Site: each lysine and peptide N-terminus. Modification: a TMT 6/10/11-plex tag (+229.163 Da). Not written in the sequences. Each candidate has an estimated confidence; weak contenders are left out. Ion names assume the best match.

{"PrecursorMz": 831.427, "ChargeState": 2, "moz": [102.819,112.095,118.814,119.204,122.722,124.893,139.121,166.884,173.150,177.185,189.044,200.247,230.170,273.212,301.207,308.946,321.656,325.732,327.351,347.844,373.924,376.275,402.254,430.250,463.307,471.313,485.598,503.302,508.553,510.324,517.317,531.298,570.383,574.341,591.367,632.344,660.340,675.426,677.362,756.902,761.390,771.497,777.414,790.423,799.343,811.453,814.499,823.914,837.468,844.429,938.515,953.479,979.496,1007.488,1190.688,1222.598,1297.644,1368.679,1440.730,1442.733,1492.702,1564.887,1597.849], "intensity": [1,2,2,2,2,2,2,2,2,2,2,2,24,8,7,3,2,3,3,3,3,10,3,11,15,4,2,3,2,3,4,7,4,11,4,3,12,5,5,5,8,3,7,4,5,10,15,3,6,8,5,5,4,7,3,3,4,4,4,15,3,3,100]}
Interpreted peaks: 376.275 = y1, 463.307 = y2, 591.367 = y3, 301.207 = b1, 430.250 = b2, 531.298 = b3, 660.340 = b4, 761.390 = b5, 574.341 = y3-NH3, 837.468 = y5-CH4SO, 938.515 = y6-CH4SO, 1297.644 = y9-CH4SO, 844.429 = b6-CH4SO, 1007.488 = b7-CH4SO, 273.212 = a1, 402.254 = a2, 503.302 = a3, 632.344 = a4, 230.170 = intact tag
Best hit: AETETM[Oxidation]YQSK
Confidence: 99%
Modifications: oxidation on M6; Molecular formula: C65[13C]8H118N14[15N]2O25S; Theoretical neutral mass: 1660.8384 Da; Matched intensity: 37%; Cleavages seen: 8 of 9; From protein: Keratin, type II cytoskeletal 7 (KRT86, A0A8I3PV96); Position in protein: 277-286; Species: Canis lupus; Order not shown by the fragments: M6-Y7

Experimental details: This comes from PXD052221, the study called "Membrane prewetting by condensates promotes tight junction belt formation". The sample originates from Canis lupus familiaris. Sample conditions: strain: MDCK-II. Digestion enzyme: trypsin. For these measurements the instrument was Orbitrap Fusion Lumos.